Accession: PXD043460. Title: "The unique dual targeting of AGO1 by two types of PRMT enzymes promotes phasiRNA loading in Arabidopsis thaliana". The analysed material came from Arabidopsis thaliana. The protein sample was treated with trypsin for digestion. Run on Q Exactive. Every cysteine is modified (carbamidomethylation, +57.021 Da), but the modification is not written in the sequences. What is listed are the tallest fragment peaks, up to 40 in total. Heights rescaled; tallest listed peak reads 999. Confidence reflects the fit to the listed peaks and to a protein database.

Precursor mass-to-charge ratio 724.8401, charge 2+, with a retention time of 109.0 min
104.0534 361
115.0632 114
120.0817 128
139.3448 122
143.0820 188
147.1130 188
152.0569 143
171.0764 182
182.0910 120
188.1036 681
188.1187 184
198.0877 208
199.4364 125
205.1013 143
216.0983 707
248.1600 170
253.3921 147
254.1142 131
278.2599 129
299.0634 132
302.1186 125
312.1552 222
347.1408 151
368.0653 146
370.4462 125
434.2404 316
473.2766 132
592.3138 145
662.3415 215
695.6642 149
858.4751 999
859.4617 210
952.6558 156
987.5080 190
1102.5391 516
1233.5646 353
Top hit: NTMDEPVDLWTK (prob. 0.99)
Formula: C63H97N15O22S
Calculated mass: 1447.6653 Da
Share of listed intensity explained: 62%
Marked peaks: 104.0534 [imm(M)], 147.1130 [y1], 188.1036 [a2], 198.0877 [b2-H2O], 216.0983 [b2], 248.1600 [y2], 312.1552 [int PVD], 347.1408 [b3], 434.2404 [y3], 662.3415 [y5], 858.4751 [y7], 987.5080 [y8], 1102.5391 [y9], 1233.5646 [y10]